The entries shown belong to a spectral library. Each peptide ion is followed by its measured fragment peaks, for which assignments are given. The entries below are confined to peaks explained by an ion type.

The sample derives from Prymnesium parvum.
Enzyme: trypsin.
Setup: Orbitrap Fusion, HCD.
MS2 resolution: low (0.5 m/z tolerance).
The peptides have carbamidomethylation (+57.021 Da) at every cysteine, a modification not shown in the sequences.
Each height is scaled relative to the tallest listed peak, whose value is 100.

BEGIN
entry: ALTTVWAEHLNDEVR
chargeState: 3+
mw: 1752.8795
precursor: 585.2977
Ion m/z,RelativeIntensity,Annotation
157.1,100,a2 or y1-H2O
185.1,59,b2
634.8,53,y10++
882.5,42,y7
1082.6,38,y9
745.4,35,y6
632.3,32,y5
274.2,30,y2
1011.5,29,y8
785.5,26,y13++
159.1,26,Imm-W
1268.6,26,y10
175.2,21,y1
541.8,18,y9++
684.3,17,y11++
441.7,16,y7++
286.2,15,b3
403.2,14,y3
734.9,14,y12++
369.2,11,b4-H2O
258.1,10,a3
387.2,9,b4
518.2,8,y4
506.3,6,y8++
497.2,5,y8-H2O++
268.2,5,b3-H2O
END
Estimated confidence: very strong, 99%

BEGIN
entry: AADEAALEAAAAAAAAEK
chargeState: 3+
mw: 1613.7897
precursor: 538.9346
Ion m/z,RelativeIntensity,Annotation
143.1,100,b2
631.4,64,y7
560.2,58,y6
702.4,50,y8
489.3,45,y5
418.2,42,y4
347.1,33,y3
258.2,32,b3
632.3,32,y7 isotope
771.4,32,b8
387.1,26,b4
147.2,26,y1
448.3,26,b10-H2O++
844.5,25,y10
529.1,23,b6
276.1,23,y2
642.3,18,b7
245.1,17,y5++
845.5,16,y10 isotope
END
Estimated confidence: very strong, 99%

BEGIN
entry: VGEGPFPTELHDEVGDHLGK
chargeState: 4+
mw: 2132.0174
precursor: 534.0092
Ion m/z,RelativeIntensity,Annotation
774.3,100,y14++
157.1,46,b2
187.1,42,y2-NH3
485.3,30,y9++
725.3,22,y7 or y13++
204.2,22,y2
317.2,20,y3
159.1,19,y3++
454.3,18,y4
343.2,17,b4
147.1,17,y1
626.3,14,y6
END
Estimated confidence: very strong, 99%